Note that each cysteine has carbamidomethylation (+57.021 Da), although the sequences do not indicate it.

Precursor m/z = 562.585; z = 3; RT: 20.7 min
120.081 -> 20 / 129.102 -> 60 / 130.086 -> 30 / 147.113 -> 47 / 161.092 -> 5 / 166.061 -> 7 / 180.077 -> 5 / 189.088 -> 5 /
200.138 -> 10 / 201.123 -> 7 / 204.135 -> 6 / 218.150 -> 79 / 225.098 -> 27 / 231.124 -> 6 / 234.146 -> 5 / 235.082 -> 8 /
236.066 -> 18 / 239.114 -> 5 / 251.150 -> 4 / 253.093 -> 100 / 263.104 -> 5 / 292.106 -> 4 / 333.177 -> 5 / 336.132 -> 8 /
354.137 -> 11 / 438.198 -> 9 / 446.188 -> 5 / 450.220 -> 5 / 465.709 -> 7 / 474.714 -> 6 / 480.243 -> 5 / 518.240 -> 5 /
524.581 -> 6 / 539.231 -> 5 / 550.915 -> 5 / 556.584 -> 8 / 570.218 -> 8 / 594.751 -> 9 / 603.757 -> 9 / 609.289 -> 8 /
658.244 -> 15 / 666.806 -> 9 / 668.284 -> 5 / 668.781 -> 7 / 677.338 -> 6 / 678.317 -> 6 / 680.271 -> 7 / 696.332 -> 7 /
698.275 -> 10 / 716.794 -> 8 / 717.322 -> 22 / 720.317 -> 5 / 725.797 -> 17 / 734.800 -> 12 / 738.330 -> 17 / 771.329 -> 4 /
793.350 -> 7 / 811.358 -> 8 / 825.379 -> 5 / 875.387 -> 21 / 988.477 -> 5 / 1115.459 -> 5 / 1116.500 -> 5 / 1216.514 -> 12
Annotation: none made
Putative peptide: no reliable match

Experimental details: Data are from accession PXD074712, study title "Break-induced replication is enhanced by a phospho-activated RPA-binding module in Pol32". Species listed for the study: Escherichia coli and Saccharomyces cerevisiae. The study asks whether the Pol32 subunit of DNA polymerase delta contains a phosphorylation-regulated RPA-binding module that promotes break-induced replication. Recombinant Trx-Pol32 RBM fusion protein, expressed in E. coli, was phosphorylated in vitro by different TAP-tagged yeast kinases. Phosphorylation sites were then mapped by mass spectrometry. Experimental condition: material: recombinant Trx-Pol32 RBM (aa 248-264) fusion protein expressed in E. coli; treatment: in vitro kinase reaction with TAP-tagged Cdc7. The digesting enzyme was trypsin. Setup: Orbitrap Exploris 480, HCD.